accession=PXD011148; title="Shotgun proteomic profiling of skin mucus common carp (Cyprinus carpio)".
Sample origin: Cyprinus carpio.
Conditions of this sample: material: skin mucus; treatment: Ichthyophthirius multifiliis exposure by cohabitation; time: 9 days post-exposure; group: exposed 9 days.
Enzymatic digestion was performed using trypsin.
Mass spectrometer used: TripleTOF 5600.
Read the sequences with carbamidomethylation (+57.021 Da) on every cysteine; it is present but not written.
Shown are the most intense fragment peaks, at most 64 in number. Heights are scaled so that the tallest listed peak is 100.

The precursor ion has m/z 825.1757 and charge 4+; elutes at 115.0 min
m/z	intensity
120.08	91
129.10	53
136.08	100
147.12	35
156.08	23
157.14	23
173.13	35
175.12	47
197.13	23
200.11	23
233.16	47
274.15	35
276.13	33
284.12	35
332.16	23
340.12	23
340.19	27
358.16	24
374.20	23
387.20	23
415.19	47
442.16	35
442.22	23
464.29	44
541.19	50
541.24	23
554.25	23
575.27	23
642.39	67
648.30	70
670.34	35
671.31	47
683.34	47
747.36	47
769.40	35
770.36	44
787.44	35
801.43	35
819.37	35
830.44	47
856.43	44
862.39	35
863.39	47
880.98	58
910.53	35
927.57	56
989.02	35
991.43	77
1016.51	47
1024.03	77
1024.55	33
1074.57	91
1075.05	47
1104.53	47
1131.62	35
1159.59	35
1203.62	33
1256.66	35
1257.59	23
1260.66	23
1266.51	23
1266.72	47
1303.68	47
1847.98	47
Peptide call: NGQGFALVYSITAQSTFNDLQDLREQILR
Posterior probability: 90%
Elemental formula: C145H229N41O47
Calculated mass: 3296.6790 Da
Share of listed intensity explained: 36%
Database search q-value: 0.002
Measured neutral mass: 3296.674 Da
Ion assignments: 120.08 (immonium F); 136.08 (immonium Y); 276.13 (internal GFA); 340.12 (b4-NH3); 464.29 (y7++); 575.27 (b6); 642.39 (y10++); 670.34 (b7-H2O); 671.31 (b7-NH3); 769.40 (b8-H2O); 830.44 (y13++); 880.98 (y14++); 910.53 (y7-NH3); 927.57 (y7); 1024.03 (y17++); 1074.57 (y18++); 1266.72 (y10-NH3); 1847.98 (y15)